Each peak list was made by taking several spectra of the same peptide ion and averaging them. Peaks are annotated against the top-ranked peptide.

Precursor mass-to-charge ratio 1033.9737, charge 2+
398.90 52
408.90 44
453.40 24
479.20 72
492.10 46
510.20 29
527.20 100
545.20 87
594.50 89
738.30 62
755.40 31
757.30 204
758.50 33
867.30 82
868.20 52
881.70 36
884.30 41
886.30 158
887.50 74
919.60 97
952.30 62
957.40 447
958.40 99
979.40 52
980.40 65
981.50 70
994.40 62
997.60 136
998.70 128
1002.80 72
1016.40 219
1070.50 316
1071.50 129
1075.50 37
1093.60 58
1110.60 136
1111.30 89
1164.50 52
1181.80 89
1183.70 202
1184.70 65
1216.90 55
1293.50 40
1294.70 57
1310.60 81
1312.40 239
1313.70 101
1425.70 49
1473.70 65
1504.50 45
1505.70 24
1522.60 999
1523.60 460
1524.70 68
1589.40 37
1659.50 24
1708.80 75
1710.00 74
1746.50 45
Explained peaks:
- y5, 479.20
- y6 +D, 594.50
- y7 +Y, 757.30
- y8 +E, 886.30
- y9 +A, 957.40
- y10 +I, 1070.50
- y11 +I, 1183.70
- y12 +E, 1312.40
- y13 +I, 1425.70
- y14 +P, 1522.60
- y16 +GE, 1708.80
- y17++ +E, 919.60
- b5, 545.20
- b7 +PI, 755.40
- b8 +E, 884.30
- b9 +I, 997.60
- b10 +I, 1110.60
- b11 +A, 1181.80
- b12 +E, 1310.60
- b13 +Y, 1473.70
- y12-H2O, 1294.70
- b5-H2O, 527.20
- b7-NH3, 738.30
- b8-NH3, 867.30
- b9-H2O, 979.40
- b9-NH3, 980.40
- b10-NH3, 1093.60
- b11-NH3, 1164.50
- b12-NH3, 1293.50
- b8-NH3 13C, 868.20
- y9 13C, 958.40
- y10 13C, 1071.50
- y11 13C, 1184.70
- y14 13C, 1523.60
- y16 13C, 1710.00
Assignment: NDEGEPIEIIAEYDASSSK
Estimated probability: 0.99
Modified residues: none
Formula: C87H135N21O37
Theoretical neutral mass: 2065.9328 Da
Intensity explained: 77%
Taxon: Schizosaccharomyces pombe
Residues the ladder does not order: N1-D2, G4-E5, A15-K19

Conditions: Organism of origin: Schizosaccharomyces pombe. The spectra were recorded with CID fragmentation. MS2 resolution: low (0.5 m/z tolerance).